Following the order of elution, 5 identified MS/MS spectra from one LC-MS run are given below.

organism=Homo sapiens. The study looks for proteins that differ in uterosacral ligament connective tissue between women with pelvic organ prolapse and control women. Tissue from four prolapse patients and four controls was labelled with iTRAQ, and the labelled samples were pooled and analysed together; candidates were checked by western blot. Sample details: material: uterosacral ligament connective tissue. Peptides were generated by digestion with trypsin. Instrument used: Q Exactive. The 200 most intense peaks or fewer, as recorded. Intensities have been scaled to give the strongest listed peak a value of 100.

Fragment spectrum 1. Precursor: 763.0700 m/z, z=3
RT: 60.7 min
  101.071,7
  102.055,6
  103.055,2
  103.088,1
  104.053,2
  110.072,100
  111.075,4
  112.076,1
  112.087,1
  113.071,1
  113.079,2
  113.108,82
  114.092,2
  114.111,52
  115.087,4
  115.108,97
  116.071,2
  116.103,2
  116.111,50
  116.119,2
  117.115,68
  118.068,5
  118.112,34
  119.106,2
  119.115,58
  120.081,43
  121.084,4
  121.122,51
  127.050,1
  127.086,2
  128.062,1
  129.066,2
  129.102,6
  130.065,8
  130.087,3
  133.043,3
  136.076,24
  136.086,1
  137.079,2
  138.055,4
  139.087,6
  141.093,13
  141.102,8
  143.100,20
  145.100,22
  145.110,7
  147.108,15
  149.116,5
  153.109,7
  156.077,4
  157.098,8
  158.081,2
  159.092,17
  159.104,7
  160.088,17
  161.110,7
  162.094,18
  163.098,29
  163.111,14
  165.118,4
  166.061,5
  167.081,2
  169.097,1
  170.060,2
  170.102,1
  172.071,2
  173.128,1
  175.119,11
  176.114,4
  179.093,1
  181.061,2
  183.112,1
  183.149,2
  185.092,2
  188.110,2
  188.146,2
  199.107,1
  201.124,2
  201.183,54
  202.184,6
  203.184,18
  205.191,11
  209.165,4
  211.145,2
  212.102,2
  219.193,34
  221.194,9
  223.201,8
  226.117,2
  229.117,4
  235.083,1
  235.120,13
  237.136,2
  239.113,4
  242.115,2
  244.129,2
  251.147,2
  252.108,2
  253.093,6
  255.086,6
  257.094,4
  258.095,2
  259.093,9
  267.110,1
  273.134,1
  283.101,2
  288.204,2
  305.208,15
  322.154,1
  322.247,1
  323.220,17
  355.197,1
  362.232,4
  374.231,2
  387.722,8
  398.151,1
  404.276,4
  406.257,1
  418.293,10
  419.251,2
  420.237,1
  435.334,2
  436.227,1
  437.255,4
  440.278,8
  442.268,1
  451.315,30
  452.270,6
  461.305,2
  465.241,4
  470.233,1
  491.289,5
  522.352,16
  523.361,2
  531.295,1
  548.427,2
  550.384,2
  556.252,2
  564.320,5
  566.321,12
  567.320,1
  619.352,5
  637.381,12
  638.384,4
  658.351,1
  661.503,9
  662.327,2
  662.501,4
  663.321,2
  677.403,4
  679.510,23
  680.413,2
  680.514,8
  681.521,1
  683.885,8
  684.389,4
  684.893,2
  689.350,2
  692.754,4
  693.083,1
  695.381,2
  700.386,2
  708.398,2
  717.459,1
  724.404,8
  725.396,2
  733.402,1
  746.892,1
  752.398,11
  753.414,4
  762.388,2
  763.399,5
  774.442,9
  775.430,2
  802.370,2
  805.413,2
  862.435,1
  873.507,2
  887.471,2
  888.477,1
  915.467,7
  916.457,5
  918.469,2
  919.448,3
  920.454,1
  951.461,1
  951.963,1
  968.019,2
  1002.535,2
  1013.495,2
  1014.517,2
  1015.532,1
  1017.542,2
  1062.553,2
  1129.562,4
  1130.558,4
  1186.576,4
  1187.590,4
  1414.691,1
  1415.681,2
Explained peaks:
451.315,y1+
522.352,y2+
637.381,y3+
774.442,y4+
387.722,y4++
873.507,y5+
437.255,y5++
1002.535,y6+
918.469,y13++
566.321,b2+
752.398,b3+
915.467,b4+
1014.517,b5+
1129.562,b6+
1186.576,b7+
1414.691,b9+
724.404,a3+
887.471,a4+
465.241,internal-VEVH
102.055,imm(E)
110.072,imm(H)
136.076,imm(Y)
159.092,imm(W)
305.208,intact tag
113.108,tag reporter
114.111,tag reporter
115.108,tag reporter
116.103,tag reporter
116.111,tag reporter
116.119,tag reporter
117.115,tag reporter
118.112,tag reporter
119.106,tag reporter
119.115,tag reporter
121.122,tag reporter
111.075,imm(H) isotope
137.079,imm(Y) isotope
567.320,b2+ isotope
638.384,y3+ isotope
888.477,a4+ isotope
1130.558,b6+ isotope
Sequence: [iTRAQ8plex]-FNWYVDGVEVHN[Deamidated]AK[iTRAQ8plex]
Assignment confidence: 0.99

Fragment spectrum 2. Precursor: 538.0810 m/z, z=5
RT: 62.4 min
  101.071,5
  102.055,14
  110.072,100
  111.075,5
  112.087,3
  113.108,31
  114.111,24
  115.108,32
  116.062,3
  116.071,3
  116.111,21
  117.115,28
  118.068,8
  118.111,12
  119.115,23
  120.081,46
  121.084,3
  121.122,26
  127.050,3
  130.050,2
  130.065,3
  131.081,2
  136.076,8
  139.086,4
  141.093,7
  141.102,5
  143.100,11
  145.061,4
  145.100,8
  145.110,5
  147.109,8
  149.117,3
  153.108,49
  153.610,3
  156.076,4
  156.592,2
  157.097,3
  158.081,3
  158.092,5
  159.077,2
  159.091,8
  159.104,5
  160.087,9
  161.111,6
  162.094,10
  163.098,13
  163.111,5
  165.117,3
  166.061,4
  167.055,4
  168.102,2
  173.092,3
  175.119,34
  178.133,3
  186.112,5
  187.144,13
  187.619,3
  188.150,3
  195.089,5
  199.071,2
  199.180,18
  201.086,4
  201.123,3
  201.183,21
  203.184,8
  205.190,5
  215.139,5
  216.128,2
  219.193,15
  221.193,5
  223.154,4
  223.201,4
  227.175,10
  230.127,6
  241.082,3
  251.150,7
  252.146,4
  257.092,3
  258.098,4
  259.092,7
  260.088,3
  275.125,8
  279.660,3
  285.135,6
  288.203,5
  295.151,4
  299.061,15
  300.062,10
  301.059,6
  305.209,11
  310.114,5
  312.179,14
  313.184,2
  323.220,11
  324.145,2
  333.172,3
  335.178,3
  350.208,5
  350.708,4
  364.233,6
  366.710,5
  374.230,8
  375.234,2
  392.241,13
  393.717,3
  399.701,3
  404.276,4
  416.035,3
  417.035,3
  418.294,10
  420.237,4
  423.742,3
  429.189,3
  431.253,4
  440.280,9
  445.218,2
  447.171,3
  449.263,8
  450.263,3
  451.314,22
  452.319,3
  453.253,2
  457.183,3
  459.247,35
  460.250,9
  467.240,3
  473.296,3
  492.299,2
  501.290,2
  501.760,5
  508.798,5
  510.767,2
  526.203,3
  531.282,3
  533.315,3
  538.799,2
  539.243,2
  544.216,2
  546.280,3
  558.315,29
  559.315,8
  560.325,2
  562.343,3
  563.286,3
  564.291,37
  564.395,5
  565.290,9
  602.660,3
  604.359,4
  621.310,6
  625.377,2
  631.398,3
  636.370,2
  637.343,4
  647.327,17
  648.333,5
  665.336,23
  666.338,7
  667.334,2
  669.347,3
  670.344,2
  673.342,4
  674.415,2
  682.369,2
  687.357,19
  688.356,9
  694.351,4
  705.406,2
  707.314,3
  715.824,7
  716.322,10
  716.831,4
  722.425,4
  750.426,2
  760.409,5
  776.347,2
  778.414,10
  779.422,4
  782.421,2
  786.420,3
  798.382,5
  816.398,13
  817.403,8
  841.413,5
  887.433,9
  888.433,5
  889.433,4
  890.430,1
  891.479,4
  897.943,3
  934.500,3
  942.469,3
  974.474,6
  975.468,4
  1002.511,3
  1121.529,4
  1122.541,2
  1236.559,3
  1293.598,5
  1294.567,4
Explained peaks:
175.119,y1+
312.179,y2+
156.592,y2++
459.247,y3+
230.127,y3++
558.315,y4+
279.660,y4++
687.357,y5+
816.398,y6+
887.433,y7+
974.474,y8+
1121.529,y9+
1236.559,y10+
1293.598,y11+
715.824,y12++
392.241,b1+
449.263,b2+
564.291,b3+
665.336,b4+
778.414,b5+
782.421,b12++
158.092,y1-NH3+
295.151,y2-NH3+
669.347,y5-H2O+
335.178,y5-H2O++
798.382,y6-H2O+
399.701,y6-H2O++
707.314,y12-NH3++
431.253,b2-H2O+
546.280,b3-H2O+
647.327,b4-H2O+
760.409,b5-H2O+
637.343,a4+
750.426,a5+
131.081,internal-SA-CO
159.077,internal-SA
173.092,internal-AE-CO
187.144,internal-TL-CO
195.089,internal-HG
199.180,internal-LL-CO
201.086,internal-AE
215.139,internal-TL
223.154,internal-LH-CO
227.175,internal-LL
241.082,internal-EE-H2O
251.150,internal-LH
259.092,internal-EE
275.125,internal-HH
285.135,internal-FH
310.114,internal-HGD
364.233,internal-LLH
447.171,internal-HHGD
457.183,internal-HGDF
501.290,internal-LLHH
102.055,imm(E)
110.072,imm(H)
112.087,imm(R-NH3)
113.108,tag reporter
114.111,tag reporter
115.108,tag reporter
116.111,tag reporter
117.115,tag reporter
118.111,tag reporter
119.115,tag reporter
121.122,tag reporter
111.075,imm(H) isotope
188.150,internal-TL-CO isotope
313.184,y2+ isotope
450.263,b2+ isotope
460.250,y3+ isotope
559.315,y4+ isotope
565.290,b3+ isotope
648.333,b4-H2O+ isotope
666.338,b4+ isotope
670.344,y5-H2O+ isotope
688.356,y5+ isotope
716.322,y12++ isotope
779.422,b5+ isotope
817.403,y6+ isotope
888.433,y7+ isotope
889.433,y7+ 2nd isotope
890.430,y7+ 3rd isotope
1122.541,y9+ isotope
Sequence: [iTRAQ8plex]-SGDTLLLLHHGDFSAEEVFHR isolated at M+2
Assignment confidence: 0.99

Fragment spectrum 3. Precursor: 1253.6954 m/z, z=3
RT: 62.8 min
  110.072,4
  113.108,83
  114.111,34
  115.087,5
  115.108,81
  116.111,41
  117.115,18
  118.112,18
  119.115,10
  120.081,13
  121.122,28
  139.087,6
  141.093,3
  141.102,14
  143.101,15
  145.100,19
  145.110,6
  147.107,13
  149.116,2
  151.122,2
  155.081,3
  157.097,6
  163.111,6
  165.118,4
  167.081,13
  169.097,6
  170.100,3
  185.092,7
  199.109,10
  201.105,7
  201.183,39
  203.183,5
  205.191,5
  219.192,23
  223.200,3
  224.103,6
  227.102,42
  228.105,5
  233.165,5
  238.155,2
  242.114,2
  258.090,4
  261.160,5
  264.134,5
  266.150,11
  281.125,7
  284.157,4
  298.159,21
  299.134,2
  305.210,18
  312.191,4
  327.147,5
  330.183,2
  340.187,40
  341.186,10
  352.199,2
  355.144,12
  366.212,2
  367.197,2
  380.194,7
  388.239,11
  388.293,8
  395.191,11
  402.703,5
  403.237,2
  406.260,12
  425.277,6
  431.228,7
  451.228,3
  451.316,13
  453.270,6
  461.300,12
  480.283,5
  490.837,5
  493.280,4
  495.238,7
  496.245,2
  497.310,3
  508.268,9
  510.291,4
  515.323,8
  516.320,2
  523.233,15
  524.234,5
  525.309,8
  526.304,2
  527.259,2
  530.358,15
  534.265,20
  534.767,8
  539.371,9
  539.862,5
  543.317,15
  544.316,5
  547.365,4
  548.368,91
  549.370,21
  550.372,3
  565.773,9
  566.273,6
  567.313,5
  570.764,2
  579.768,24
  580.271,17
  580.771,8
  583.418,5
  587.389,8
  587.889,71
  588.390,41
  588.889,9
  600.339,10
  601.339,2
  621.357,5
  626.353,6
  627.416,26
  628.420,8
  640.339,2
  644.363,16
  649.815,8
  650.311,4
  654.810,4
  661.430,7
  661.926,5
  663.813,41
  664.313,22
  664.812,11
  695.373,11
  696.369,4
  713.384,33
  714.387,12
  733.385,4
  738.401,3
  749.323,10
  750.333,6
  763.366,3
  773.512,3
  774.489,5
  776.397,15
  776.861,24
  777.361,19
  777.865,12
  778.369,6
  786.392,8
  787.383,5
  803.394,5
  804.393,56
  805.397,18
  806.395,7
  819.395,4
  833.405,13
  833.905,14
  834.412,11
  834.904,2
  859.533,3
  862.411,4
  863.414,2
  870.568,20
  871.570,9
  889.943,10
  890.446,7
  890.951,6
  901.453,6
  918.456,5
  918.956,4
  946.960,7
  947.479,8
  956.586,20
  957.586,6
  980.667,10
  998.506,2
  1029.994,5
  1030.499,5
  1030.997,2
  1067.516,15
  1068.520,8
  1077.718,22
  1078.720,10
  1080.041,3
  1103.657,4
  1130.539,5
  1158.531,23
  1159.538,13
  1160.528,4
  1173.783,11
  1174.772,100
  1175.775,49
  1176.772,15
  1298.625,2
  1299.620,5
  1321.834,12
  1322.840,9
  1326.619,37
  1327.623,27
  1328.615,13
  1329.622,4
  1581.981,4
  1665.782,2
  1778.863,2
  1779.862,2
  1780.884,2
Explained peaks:
451.316,y1+
548.368,y2+
980.667,y3+
490.837,y3++
1077.718,y4+
1174.772,y5+
587.889,y5++
1321.834,y6+
661.430,y6++
1581.981,y8+
406.260,b1+
543.317,b2+
644.363,b3+
804.393,b4+
402.703,b4++
901.453,b5+
451.228,b5++
998.506,b6+
1158.531,b7+
579.768,b7++
1326.619,b9+
663.813,b9++
776.861,b11++
1665.782,b12+
833.405,b12++
889.943,b13++
918.456,b14++
946.960,b15++
530.358,y2-H2O+
525.309,b2-H2O+
626.353,b3-H2O+
786.392,b4-H2O+
570.764,b7-H2O++
654.810,b9-H2O++
1029.994,b17-H2O++
515.323,a2+
776.397,a4+
1130.539,a7+
1298.625,a9+
141.102,internal-PA-CO
155.081,internal-GP
157.097,internal-PS-CO
167.081,internal-PS-H2O
169.097,internal-PA
185.092,internal-PS
199.109,internal-PE-CO
224.103,internal-GPS-H2O
227.102,internal-PE
233.165,internal-FL-CO
242.114,internal-GPS
258.090,internal-C[Carbamidomethyl]P
261.160,internal-FL
266.150,internal-PAP
284.157,internal-PSV
299.134,internal-GGPS
340.187,internal-PEL
355.144,internal-C[Carbamidomethyl]PP
395.191,internal-PAPE
431.228,internal-PSVF
453.270,internal-PELL
510.291,internal-PELLG
523.233,internal-PPC[Carbamidomethyl]PA
567.313,internal-PELLGG
621.357,internal-PAPELL
110.072,imm(H)
305.210,intact tag
113.108,tag reporter
114.111,tag reporter
115.108,tag reporter
116.111,tag reporter
117.115,tag reporter
118.112,tag reporter
119.115,tag reporter
121.122,tag reporter
228.105,internal-PE isotope
524.234,internal-PPC[Carbamidomethyl]PA isotope
544.316,b2+ isotope
549.370,y2+ isotope
550.372,y2+ 2nd isotope
580.271,b7++ isotope
580.771,b7++ 2nd isotope
588.390,y5++ isotope
588.889,y5++ 2nd isotope
661.926,y6++ isotope
664.313,b9++ isotope
664.812,b9++ 2nd isotope
777.361,b11++ isotope
777.865,b11++ 2nd isotope
778.369,b11++ 3rd isotope
805.397,b4+ isotope
806.395,b4+ 2nd isotope
833.905,b12++ isotope
834.412,b12++ 2nd isotope
890.446,b13++ isotope
890.951,b13++ 2nd isotope
918.956,b14++ isotope
1030.499,b17-H2O++ isotope
1030.997,b17-H2O++ 2nd isotope
1078.720,y4+ isotope
1159.538,b7+ isotope
1175.775,y5+ isotope
1176.772,y5+ 2nd isotope
1299.620,a9+ isotope
1322.840,y6+ isotope
1327.623,b9+ isotope
1328.615,b9+ 2nd isotope
1329.622,b9+ 3rd isotope
Sequence: [iTRAQ8plex]-THTC[Carbamidomethyl]PPC[Carbamidomethyl]PAPELLGGPSVFLFPPK[iTRAQ8plex]PK[iTRAQ8plex] isolated at M+2
Assignment confidence: 0.99

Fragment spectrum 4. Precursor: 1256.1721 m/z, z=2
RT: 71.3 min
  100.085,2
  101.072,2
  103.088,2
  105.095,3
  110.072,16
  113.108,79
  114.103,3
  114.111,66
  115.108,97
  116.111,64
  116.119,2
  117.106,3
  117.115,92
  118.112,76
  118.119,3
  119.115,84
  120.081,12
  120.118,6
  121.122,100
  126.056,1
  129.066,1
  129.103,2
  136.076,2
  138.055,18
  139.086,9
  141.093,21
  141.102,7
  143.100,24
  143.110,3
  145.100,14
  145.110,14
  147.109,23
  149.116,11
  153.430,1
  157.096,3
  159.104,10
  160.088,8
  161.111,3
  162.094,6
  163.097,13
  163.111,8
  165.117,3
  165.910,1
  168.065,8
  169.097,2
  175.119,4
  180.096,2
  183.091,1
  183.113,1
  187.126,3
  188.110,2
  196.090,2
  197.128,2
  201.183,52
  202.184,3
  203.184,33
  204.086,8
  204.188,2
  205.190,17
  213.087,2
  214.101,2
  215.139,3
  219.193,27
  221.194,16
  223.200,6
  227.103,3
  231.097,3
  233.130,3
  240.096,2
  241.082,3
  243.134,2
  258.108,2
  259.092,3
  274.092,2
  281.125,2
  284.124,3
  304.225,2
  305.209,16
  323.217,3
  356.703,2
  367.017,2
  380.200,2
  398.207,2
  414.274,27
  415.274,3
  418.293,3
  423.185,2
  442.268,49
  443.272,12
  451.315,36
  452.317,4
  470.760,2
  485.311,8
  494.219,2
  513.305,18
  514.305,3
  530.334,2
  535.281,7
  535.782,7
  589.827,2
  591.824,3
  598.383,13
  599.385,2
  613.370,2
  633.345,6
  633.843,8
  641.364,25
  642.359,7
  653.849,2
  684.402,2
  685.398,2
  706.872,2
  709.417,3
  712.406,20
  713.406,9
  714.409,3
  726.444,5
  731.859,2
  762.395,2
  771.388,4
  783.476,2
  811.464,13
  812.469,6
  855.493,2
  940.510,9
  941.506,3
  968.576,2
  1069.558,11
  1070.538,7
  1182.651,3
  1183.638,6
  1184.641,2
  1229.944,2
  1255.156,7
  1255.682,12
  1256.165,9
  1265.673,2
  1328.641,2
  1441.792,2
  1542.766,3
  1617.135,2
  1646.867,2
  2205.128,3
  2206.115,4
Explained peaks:
451.315,y1+
598.383,y2+
726.444,y3+
855.493,y4+
968.576,y5+
442.268,b1+
513.305,b2+
641.364,b3+
712.406,b4+
811.464,b5+
940.510,b6+
1069.558,b7+
1182.651,b8+
591.824,b8++
642.359,b9++
706.872,b10++
771.388,b11++
709.417,y3-NH3+
1265.673,b9-H2O+
633.345,b9-H2O++
633.843,b9-NH3++
762.395,b11-H2O++
414.274,a1+
485.311,a2+
613.370,a3+
783.476,a5+
101.072,imm(Q)
110.072,imm(H)
113.108,tag reporter
114.103,tag reporter
114.111,tag reporter
115.108,tag reporter
116.111,tag reporter
116.119,tag reporter
117.106,tag reporter
117.115,tag reporter
118.112,tag reporter
118.119,tag reporter
119.115,tag reporter
120.118,tag reporter
121.122,tag reporter
415.274,a1+ isotope
443.272,b1+ isotope
452.317,y1+ isotope
514.305,b2+ isotope
599.385,y2+ isotope
713.406,b4+ isotope
714.409,b4+ 2nd isotope
812.469,b5+ isotope
941.506,b6+ isotope
Sequence: [iTRAQ8plex]-HAQAVEELTEQ[Deamidated]LEQFK[iTRAQ8plex] isolated at M+2
Assignment confidence: 0.85
Close rivals: none of these - 0.15

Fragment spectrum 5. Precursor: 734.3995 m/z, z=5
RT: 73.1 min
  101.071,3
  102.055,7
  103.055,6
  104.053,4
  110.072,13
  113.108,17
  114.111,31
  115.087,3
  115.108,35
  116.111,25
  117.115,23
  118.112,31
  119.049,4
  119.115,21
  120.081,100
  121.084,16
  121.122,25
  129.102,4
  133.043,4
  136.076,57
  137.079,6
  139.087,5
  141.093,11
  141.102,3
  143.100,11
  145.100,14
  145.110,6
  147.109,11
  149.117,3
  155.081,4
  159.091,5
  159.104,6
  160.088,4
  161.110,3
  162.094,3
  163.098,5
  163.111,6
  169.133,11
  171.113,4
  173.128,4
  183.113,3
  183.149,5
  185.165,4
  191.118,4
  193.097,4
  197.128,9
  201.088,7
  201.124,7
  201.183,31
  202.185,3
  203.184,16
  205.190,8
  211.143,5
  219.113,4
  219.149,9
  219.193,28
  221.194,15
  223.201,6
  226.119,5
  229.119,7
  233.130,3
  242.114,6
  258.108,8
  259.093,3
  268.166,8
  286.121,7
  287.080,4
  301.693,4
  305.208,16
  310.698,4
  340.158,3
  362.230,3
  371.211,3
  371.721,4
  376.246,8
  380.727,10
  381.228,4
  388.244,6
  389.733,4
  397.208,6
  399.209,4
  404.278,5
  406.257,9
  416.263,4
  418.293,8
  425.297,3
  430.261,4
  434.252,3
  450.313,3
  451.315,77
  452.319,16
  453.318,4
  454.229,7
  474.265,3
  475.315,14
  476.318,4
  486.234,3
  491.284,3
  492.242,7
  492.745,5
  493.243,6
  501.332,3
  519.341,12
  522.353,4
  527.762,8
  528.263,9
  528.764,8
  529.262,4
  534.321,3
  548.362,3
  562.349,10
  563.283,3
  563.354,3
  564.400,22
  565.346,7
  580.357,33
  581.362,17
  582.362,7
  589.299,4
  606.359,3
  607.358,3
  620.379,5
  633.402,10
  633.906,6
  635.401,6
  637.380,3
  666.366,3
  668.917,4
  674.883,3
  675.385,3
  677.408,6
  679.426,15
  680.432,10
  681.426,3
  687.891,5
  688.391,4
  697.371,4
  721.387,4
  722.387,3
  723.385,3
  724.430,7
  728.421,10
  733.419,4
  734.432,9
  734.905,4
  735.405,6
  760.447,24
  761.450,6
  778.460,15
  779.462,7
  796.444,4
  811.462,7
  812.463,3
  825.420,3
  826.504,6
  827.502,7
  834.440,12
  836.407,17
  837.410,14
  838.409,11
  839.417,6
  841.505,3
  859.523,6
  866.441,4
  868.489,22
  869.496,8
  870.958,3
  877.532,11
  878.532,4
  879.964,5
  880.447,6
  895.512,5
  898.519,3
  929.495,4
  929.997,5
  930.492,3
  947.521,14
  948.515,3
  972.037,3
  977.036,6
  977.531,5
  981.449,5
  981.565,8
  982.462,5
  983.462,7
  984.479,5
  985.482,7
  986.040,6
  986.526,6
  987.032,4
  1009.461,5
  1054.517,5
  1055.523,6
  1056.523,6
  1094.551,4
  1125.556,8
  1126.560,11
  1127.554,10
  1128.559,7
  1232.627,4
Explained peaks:
451.315,y1+
564.400,y2+
724.430,y3+
811.462,y4+
868.489,y5+
981.565,y6+
491.284,y6++
406.257,b1+
519.341,b2+
620.379,b3+
677.408,b4+
778.460,b5+
877.532,b6+
879.964,b15++
929.495,b16++
986.040,b17++
501.332,b2-H2O+
760.447,b5-H2O+
859.523,b6-H2O+
870.958,b15-H2O++
977.036,b17-H2O++
258.108,internal-AEG
268.166,internal-PVA
397.208,internal-PVAE
454.229,internal-PVAEG
102.055,imm(E)
110.072,imm(H)
133.043,imm(C(cam))
136.076,imm(Y)
113.108,tag reporter
114.111,tag reporter
115.108,tag reporter
116.111,tag reporter
117.115,tag reporter
118.112,tag reporter
119.115,tag reporter
121.122,tag reporter
137.079,imm(Y) isotope
452.319,y1+ isotope
453.318,y1+ 2nd isotope
761.450,b5-H2O+ isotope
779.462,b5+ isotope
812.463,y4+ isotope
869.496,y5+ isotope
878.532,b6+ isotope
929.997,b16++ isotope
930.492,b16++ 2nd isotope
977.531,b17-H2O++ isotope
Sequence: [iTRAQ8plex]-TLTGTVIDSGDGVTHVIPVAEGYVIGSC[Carbamidomethyl]IK[iTRAQ8plex] isolated at M+1
Assignment confidence: 0.90